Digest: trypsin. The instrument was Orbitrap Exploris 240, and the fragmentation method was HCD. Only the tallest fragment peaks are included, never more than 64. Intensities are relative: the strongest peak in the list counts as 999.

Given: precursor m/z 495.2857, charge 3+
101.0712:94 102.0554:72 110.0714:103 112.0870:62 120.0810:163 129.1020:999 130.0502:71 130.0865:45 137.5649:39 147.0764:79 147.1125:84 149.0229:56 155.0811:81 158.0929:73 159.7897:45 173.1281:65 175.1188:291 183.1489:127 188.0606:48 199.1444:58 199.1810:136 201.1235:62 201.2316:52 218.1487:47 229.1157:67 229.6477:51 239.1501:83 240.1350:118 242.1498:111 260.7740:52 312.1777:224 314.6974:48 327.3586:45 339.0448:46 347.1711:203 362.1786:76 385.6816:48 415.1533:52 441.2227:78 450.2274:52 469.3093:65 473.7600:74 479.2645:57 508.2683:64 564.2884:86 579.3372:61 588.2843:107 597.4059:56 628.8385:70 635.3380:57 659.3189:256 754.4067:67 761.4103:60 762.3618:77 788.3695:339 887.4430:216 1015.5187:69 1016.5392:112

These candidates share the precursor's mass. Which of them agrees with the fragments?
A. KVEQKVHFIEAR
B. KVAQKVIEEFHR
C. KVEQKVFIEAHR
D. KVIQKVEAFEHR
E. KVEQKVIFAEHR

D = KVIQKVEAFEHR. Matched b and y fragment ions: 2 for A, 4 for B, 3 for C, 12 for D and 5 for E.

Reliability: confident
Ion assignments:
101.0712 immonium Q
102.0554 immonium E
110.0714 immonium H
112.0870 immonium R-NH3
120.0810 immonium F
158.0929 y1-NH3
175.1188 y1
312.1777 y2
385.6816 y6-H2O 2+
441.2227 y3
469.3093 b4
508.2683 y8 2+
588.2843 y4
597.4059 b5
628.8385 y10 2+
659.3189 y5
788.3695 y6
887.4430 y7
1015.5187 y8